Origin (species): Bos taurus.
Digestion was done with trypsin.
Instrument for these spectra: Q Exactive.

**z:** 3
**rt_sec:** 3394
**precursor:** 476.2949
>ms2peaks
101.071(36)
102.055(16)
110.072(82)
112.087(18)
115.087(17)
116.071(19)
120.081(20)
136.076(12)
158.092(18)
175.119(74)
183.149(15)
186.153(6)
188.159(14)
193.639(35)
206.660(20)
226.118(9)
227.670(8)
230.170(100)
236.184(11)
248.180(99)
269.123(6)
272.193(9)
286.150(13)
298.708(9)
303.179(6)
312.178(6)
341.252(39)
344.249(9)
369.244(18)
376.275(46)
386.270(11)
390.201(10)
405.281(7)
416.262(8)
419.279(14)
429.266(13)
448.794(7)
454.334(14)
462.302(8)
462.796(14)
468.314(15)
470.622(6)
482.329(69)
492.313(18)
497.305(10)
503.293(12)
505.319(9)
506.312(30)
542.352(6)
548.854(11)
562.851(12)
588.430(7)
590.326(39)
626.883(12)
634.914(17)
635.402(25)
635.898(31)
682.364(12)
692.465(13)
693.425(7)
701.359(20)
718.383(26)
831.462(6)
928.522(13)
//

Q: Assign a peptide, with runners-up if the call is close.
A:
#1 (tmt)-RIPIQSSLQR (confident)

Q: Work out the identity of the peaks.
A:
immonium Q 101.071
immonium R-NH3 112.087
y(1)-NH3 158.092
y(1) 175.119
b(1)++ 193.639
cleaved tag 230.170
y(2)-NH3 286.150
b(3)++ 298.708
y(2) 303.179
b(1) 386.270
y(3) 416.262
b(5)++ 419.279
b(6)++ 462.796
parent-NH3+++ 470.622
b(2)-NH3 482.329
b(7)-H2O++ 497.305
y(4) 503.293
b(7)++ 506.312
b(8)++ 562.851
y(5) 590.326
b(9)++ 626.883
b(4)-NH3 692.465
y(6)-NH3 701.359
y(6) 718.383
y(7) 831.462
y(8) 928.522

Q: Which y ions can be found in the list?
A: y1, y2, y3, y4, y5, y6, y7 and y8.